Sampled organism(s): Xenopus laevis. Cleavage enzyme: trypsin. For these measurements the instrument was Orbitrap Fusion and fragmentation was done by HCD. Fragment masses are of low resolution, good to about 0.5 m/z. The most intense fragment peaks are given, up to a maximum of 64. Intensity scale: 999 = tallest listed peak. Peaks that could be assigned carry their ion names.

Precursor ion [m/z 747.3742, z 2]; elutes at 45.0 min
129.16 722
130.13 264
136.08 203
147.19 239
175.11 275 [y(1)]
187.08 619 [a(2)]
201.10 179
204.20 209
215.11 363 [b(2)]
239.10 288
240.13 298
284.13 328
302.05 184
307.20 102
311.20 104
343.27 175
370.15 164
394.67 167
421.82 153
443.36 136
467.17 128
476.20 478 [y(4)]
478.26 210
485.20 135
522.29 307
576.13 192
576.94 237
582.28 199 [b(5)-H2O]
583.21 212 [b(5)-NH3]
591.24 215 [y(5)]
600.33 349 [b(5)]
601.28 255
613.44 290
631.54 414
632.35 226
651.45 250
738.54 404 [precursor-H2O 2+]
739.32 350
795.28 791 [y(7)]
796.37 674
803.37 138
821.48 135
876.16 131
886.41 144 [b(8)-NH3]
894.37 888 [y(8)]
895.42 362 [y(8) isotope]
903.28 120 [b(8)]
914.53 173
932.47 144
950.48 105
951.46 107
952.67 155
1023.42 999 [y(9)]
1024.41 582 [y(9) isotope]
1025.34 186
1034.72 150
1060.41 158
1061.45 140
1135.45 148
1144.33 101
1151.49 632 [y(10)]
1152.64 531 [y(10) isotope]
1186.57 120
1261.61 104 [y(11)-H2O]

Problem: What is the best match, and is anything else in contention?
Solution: DVQKEVGFDAVMR [near certain, 99%]